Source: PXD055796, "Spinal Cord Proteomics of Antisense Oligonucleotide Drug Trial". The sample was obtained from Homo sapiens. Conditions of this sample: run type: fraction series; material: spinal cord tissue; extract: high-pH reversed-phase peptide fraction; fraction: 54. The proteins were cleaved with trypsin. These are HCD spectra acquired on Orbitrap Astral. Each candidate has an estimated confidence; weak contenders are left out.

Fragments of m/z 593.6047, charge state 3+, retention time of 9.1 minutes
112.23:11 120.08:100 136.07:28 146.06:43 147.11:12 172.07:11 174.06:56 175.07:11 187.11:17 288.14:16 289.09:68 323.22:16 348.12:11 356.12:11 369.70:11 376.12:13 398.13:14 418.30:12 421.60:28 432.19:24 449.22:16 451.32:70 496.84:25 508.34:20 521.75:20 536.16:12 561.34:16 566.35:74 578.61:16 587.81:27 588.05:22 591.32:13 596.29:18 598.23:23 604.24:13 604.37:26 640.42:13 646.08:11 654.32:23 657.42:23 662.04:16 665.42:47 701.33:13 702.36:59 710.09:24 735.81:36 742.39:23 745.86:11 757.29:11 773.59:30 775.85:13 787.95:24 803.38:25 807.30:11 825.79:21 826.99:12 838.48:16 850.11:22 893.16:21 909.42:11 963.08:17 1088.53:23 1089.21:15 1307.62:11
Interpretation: (+42.01)-MDSPGYNC(+57.02)FVDK(+304.21)
Confidence in the match: 99%
Close rivals: none
Modified residues: acetylation on the N-terminus, carbamidomethylation on C8 and a TMTpro tag on K12; Mass error: -3.0 ppm; Intensity explained: 42%; Bond coverage: 7 of 11; Protein's organism: Homo sapiens; Neutral mass: 1777.792 Da
Fragment ions:
451.32  y(1)
566.35  y(2)
665.42  y(3)
702.36  y(9)++
745.86  y(10)++
803.38  y(11)++
174.06  b(1)
289.09  b(2)
376.12  b(3)
807.30  b(7)
146.06  a(1)
348.12  a(3)
432.19  internal PGYN
120.08  immonium F
136.07  immonium Y